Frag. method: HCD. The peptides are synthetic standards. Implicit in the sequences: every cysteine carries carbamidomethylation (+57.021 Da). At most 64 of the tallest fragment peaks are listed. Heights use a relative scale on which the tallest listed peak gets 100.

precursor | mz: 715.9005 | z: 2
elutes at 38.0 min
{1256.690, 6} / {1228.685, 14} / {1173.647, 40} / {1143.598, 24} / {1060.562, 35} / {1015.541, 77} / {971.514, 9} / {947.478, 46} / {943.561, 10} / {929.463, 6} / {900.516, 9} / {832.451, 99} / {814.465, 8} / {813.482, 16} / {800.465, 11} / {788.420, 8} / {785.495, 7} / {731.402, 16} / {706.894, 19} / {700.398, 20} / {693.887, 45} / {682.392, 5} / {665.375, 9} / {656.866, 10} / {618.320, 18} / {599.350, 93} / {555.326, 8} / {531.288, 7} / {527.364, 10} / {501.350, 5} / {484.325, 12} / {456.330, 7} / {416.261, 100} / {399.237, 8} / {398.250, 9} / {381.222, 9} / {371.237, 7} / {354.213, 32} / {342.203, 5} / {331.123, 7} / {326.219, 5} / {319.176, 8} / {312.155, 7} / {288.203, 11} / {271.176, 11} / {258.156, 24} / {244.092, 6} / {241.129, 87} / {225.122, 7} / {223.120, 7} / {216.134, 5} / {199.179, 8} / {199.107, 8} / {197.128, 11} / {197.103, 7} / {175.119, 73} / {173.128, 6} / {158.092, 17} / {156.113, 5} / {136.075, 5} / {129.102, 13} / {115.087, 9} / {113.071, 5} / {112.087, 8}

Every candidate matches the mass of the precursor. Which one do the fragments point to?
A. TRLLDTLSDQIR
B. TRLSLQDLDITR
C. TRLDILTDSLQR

It's A: TRLLDTLSDQIR.

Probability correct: 99%
Explained peaks:
112.087: immonium R-NH3
158.092: y1-NH3
175.119: y1
241.129: b2-NH3
244.092: internal DQ
258.156: b2
271.176: y2-NH3
288.203: y2
331.123: internal SDQ
342.203: internal LLD
354.213: b3-NH3
371.237: b3
398.250: y3-H2O
399.237: y3-NH3
416.261: y3
456.330: a4
484.325: b4
531.288: y4
599.350: b5
618.320: y5
656.866: y11-NH3++
665.375: y11++
682.392: b6-H2O
700.398: b6
706.894: parent-H2O++
731.402: y6
813.482: b7
832.451: y7
900.516: b8
929.463: y8-H2O
947.478: y8
1015.541: b9
1060.562: y9
1143.598: b10
1173.647: y10
1228.685: a11
1256.690: b11